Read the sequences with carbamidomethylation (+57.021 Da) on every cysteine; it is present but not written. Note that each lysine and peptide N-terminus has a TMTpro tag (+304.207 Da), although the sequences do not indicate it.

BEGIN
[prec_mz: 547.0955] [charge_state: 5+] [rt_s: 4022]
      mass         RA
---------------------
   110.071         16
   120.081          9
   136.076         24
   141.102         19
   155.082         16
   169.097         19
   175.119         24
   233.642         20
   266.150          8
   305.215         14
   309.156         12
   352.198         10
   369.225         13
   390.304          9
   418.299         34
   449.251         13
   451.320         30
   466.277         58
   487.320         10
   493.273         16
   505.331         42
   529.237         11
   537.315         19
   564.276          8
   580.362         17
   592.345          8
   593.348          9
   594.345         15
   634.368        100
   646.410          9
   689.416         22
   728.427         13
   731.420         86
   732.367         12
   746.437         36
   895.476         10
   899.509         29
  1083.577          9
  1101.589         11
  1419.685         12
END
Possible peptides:
#1 ISPSGPGGSGPAPGPGPASPAPPAPPPR | 90%
Mods: only the fixed ones
Calculated monoisotopic mass: 2730.4414 Da
Precursor mass error: -0.1 ppm
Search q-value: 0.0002
Protein: SH3 and multiple ankyrin repeat domains protein 3 (Shank3, Q9JLU4)
Order not fixed by the main ion series: P3-S4, P6-G10, P11-S19, P20-A21
Assignments: y1 (175.119); y3 (369.225); y4 (466.277); y4^2+ (233.642); y5 (537.315); y6 (634.368); y7 (731.420); y9 (899.509); b1 (418.299); b2 (505.331); b4 (689.416); b5 (746.437); b10 (1101.589); y3-NH3 (352.198); y4-NH3 (449.251); b2-H2O (487.320); b5-H2O (728.427); b10-H2O (1083.577); a1 (390.304); int PA-CO (141.102); int GP (155.082); int PA (169.097); int PAP (266.150); int PGPG (309.156); cleaved tag (305.215)

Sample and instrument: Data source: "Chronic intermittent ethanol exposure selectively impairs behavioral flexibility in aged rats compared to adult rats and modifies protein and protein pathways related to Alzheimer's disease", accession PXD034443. The origin of the sample is Rattus norvegicus. Recorded for this sample: material: hippocampus; time: young adult (8 weeks old at start); tmt mix: ethanol gavage and water gavage rats; fraction: 2. Peptides were produced with trypsin as the protease. Instrument: Q Exactive HF.